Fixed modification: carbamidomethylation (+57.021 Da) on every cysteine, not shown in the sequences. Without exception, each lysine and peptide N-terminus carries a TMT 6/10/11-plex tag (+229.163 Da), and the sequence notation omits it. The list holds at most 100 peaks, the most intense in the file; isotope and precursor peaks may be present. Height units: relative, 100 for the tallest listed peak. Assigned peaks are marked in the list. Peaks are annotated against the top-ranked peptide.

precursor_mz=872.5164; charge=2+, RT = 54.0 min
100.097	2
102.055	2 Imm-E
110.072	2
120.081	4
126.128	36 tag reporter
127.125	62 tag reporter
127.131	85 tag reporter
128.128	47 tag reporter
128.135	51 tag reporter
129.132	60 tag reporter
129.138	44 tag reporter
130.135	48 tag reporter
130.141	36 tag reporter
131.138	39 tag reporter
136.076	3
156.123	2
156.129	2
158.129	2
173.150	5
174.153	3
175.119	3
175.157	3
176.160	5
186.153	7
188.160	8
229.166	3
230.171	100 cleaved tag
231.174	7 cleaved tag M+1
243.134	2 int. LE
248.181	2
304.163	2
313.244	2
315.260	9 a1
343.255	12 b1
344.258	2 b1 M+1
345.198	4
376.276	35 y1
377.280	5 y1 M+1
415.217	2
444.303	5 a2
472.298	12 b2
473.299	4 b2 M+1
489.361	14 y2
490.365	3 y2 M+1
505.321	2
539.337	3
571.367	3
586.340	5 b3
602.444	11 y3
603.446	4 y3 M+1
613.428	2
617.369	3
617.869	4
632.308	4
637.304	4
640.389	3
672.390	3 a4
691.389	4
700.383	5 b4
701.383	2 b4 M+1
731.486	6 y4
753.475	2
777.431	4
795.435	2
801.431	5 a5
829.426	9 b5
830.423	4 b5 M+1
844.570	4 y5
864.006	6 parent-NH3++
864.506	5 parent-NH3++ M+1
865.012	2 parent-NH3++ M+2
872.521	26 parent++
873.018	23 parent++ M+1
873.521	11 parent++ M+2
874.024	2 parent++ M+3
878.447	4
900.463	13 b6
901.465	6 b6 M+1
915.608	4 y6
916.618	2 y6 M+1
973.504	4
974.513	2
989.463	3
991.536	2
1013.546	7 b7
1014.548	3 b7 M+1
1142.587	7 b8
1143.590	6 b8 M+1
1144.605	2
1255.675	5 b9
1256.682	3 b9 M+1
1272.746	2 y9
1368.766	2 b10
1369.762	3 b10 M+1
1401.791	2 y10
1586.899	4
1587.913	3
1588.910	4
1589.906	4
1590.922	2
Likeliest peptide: LENNEALELLK [99%]
Formula: C72[13C]8H136N16[15N]2O24 | Calculated monoisotopic mass: 1743.0184 Da | Mass error: -0.1 ppm | Protein match: Beta-enolase (Eno3, P21550) | Taxon: Mus musculus | Peptide ends: one end was not made by the enzyme | Order not fixed by the main ion series: none

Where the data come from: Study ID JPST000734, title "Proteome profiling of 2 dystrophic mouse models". The sample derives from Mus musculus. Conditions of this sample: strain: C57BL/6 background; material: tibialis anterior muscle; health: mixed: healthy and Duchenne muscular dystrophy models; time: 16 weeks of age; multiplexed genotypes: wild type, mdx, mdx52 (3 mice each); fraction: IEF fraction 34. The sample was digested using trypsin. These are HCD spectra acquired on Q Exactive.